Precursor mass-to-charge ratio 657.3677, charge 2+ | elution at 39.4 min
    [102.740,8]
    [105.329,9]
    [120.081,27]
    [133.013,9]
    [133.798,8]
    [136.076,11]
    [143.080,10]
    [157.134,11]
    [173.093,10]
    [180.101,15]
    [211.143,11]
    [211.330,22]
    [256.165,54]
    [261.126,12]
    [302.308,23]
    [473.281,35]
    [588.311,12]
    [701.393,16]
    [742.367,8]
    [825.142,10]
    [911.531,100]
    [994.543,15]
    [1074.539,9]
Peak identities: y4 473.28, y5 588.31, y6 701.39, y8 911.53, b2 143.08, b3 256.17, PL internal 211.14, IM(ox) internal 261.13
Candidates:
1) AAIM(ox)PLLDLGQR	99%
Modifications: oxidation on M4
Chemical formula: C57H100N16O17S
Calculated mass: 1312.7173 Da
Mass error: +2.7 ppm
Stretches of unproven order: P5-L6, L9-R12

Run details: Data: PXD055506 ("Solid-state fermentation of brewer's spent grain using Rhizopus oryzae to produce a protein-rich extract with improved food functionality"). The study covers Hordeum vulgare and Rhizopus arrhizus. Sample details: treatment: solid-state fermentation with Rhizopus oryzae; material: brewer's spent grain. Proteolysis: trypsin. MS2 spectra: HCD, acquired on Q Exactive HF.